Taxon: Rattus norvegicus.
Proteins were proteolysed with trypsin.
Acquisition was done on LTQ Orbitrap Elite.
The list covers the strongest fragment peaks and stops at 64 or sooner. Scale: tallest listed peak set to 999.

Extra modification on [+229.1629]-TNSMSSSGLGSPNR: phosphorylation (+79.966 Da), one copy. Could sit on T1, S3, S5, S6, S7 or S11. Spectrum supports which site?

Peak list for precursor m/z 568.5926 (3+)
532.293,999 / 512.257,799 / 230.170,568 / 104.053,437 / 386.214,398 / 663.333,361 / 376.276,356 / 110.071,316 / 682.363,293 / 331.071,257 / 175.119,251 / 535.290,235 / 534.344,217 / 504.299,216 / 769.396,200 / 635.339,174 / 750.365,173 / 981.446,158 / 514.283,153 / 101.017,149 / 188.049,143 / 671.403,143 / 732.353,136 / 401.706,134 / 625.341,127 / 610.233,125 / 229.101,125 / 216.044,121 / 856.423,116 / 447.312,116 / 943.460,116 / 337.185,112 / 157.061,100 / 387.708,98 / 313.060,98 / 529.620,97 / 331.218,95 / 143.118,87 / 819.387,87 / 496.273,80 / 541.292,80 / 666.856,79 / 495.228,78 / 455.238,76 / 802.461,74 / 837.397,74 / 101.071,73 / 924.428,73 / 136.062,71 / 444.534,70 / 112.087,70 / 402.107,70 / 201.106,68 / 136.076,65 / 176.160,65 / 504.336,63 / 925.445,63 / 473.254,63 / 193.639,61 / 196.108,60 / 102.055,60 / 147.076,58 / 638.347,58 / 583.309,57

Putting the modification on S11 matches y5 at 610.233, b7 at 924.428 and b8 at 981.446; putting it on S7 does not. The evidence from y5 at 610.233, b6 at 837.397 and b8 at 981.446 fits S11 and not S6. A fit to y5 at 610.233, b5 at 750.365 and b8 at 981.446 is obtained with S11 and not with S5. [+229.1629]-TNSMSSSGLGS[+79.9663]PNR, modified at S11.

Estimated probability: 99%
Interpreted peaks: y1 = 175.12; y3 = 386.21; y5 = 610.23; b1 = 331.22; b3 = 532.29; b4 = 663.33; b5 = 750.37; b6 = 837.40; b7 = 924.43; b8 = 981.45; y4-H3PO4 = 455.24; y5-H3PO4 = 512.26; y6-H3PO4 = 625.34; y7-H3PO4 = 682.36; y8-H3PO4 = 769.40; y9-H3PO4 = 856.42; y10-H3PO4 = 943.46; b3-H2O = 514.28; b5-H2O = 732.35; b6-H2O = 819.39; a3 = 504.30; a4 = 635.34; M immonium = 104.05; R-NH3 immonium = 112.09; cleaved tag = 230.17